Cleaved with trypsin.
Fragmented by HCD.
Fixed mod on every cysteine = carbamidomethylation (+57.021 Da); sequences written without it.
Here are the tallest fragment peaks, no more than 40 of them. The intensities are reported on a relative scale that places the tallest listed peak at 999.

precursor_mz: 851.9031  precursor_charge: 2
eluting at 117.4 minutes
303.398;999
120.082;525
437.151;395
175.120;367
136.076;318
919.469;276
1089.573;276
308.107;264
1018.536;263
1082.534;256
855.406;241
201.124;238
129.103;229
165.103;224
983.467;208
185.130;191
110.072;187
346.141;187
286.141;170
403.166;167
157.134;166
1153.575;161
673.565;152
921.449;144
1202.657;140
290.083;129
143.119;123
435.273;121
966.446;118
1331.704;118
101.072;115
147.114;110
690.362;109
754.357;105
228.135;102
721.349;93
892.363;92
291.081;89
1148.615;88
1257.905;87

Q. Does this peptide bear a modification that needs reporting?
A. Affirmative: oxidation on M10.

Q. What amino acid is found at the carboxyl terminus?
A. Arginine, symbol R.

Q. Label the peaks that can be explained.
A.
175.12,y1
435.27,y3
754.36,y6
855.41,y7
983.47,y8
1082.53,y9
1153.58,y10
308.11,b2
437.15,b3
690.36,y6-CH4SO
919.47,y8-CH4SO
966.45,y8-NH3
1018.54,y9-CH4SO
1089.57,y10-CH4SO
1202.66,y11-CH4SO
1331.70,y12-CH4SO
403.17,internal CEL
101.07,immonium Q
120.08,immonium F

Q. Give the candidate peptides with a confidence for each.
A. FCELAVQTGM[+15.9949]DIFR [99%]

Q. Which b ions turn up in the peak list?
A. b2 and b3.